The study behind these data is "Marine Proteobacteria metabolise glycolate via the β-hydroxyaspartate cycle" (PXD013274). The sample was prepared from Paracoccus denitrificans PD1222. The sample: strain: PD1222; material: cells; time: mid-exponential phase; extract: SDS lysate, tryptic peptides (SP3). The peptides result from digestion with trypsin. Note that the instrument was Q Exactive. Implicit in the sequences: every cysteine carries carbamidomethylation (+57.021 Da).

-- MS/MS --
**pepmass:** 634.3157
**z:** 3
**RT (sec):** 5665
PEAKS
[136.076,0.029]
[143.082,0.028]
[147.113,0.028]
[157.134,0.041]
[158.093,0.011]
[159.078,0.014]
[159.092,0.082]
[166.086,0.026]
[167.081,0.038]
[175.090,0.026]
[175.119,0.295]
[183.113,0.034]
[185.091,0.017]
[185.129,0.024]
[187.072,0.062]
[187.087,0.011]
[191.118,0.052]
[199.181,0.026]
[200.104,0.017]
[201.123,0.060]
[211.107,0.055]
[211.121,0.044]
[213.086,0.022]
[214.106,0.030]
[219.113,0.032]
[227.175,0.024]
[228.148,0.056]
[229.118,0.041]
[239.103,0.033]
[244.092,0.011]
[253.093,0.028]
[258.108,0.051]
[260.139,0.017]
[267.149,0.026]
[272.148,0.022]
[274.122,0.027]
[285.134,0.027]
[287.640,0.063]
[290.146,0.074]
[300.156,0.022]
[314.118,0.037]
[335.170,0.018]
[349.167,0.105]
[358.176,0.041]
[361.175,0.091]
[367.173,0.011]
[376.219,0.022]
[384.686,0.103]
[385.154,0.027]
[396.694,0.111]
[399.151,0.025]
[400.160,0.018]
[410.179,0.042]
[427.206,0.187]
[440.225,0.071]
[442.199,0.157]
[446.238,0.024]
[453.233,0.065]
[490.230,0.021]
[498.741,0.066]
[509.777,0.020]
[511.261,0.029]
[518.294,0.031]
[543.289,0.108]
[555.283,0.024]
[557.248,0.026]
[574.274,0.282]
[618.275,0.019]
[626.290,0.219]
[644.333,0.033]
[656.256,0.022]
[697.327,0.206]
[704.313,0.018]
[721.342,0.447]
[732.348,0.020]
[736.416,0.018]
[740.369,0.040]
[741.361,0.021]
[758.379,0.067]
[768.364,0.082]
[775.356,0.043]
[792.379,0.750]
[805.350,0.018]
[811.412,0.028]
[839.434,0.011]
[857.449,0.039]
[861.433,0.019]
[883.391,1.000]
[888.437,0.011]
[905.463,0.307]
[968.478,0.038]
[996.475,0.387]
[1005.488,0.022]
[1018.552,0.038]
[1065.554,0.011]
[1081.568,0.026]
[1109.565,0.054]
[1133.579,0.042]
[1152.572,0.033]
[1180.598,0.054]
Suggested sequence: ARPDADAADLLAFFHDR
Reliability: firm, 99%
Formula: C84H125N25O26
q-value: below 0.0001
From protein: Glycine--tRNA ligase beta subunit (glyS, A1AZF8)
Species: Paracoccus denitrificans
Measured neutral mass: 1899.925 Da
Interpreted peaks: int(AA) at 143.082, int(LA-CO) at 157.134, y1-NH3+ at 158.093, int(DA-CO) at 159.078, y1+ at 175.119, int(PD-CO) at 185.091, int(LA) at 185.129, int(DA) at 187.072, int(AF-CO) at 191.118, int(LL-CO) at 199.181, int(DL-CO) at 201.123, b2-NH3+ at 211.121, int(PD) at 213.086, y3++ at 214.106, int(AF) at 219.113, int(LL) at 227.175, b2+ at 228.148, int(DL) at 229.118, int(HD) at 253.093, int(ADA) at 258.108, int(FH) at 285.134, y4++ at 287.640, y2+ at 290.146, int(ADL) at 300.156, b7++ at 349.167, y5++ at 361.175, b8++ at 384.686, y6++ at 396.694, int(PDAD) at 399.151, int(FHD) at 400.160, y3-NH3+ at 410.179, y3+ at 427.206, b4+ at 440.225, b9++ at 442.199, y7++ at 453.233, b10-NH3++ at 490.230, b10++ at 498.741, y8++ at 509.777, b5+ at 511.261, b11++ at 555.283, y4-NH3+ at 557.248, y4+ at 574.274, b6+ at 626.290, b7+ at 697.327, y5-NH3+ at 704.313, y5+ at 721.342, a8+ at 740.369, b8+ at 768.364, y6-NH3+ at 775.356, y6+ at 792.379, b9+ at 883.391, y7-NH3+ at 888.437, y7+ at 905.463, a10+ at 968.478, b10+ at 996.475, y8+ at 1018.552, a11+ at 1081.568, b11+ at 1109.565, y9+ at 1133.579, b12+ at 1180.598